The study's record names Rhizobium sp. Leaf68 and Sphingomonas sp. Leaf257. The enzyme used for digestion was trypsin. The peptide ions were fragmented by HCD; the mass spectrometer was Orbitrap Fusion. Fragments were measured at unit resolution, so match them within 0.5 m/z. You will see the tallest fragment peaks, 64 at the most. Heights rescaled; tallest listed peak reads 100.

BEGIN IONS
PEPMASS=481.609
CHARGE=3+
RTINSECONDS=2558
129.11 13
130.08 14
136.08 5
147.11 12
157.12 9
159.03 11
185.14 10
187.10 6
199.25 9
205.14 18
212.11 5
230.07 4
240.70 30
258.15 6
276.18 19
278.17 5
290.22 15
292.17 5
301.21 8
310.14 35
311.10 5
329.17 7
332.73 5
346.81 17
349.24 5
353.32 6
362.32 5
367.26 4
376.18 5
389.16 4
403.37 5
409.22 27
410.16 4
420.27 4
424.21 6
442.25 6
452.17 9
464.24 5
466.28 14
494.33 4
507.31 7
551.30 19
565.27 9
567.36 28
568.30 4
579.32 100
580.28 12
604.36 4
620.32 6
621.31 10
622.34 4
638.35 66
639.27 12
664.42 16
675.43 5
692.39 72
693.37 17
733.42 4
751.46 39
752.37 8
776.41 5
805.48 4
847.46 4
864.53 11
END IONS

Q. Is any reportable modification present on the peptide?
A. The answer is no.

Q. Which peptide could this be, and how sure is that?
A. RHDAVLIATGVYK
Certainty: 95%
Lower-ranked matches: none

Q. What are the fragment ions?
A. 129.11 = a1 or y1-H2O | 130.08 = y1-NH3 | 136.08 = immonium Y | 147.11 = y1 | 205.14 = b3++ or y3++ | 240.70 = b4++ | 276.18 = b2-H2O | 290.22 = b5++ | 292.17 = y2-H2O | 310.14 = y2 | 346.81 = b6++ | 376.18 = y7++ | 403.37 = b7++ | 409.22 = y3 or b3 | 466.28 = y4 | 551.30 = a5 | 567.36 = y5 | 568.30 = y5 iso1 | 579.32 = b5 | 580.28 = b5 iso1 | 620.32 = y6-H2O | 621.31 = y6-NH3 | 622.34 = y6-NH3 iso1 | 638.35 = y6 | 639.27 = y6 iso1 | 692.39 = b6 | 693.37 = b6 iso1 | 733.42 = y7-H2O | 751.46 = y7 | 752.37 = y7 iso1 | 805.48 = b7 | 847.46 = y8-NH3 | 864.53 = y8

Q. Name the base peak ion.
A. Peak at m/z 579.32, assigned b5: the first 5 residues (RHDAV), charge 1+.

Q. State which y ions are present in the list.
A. y1, y2, y4, y5, y6, y7 and y8.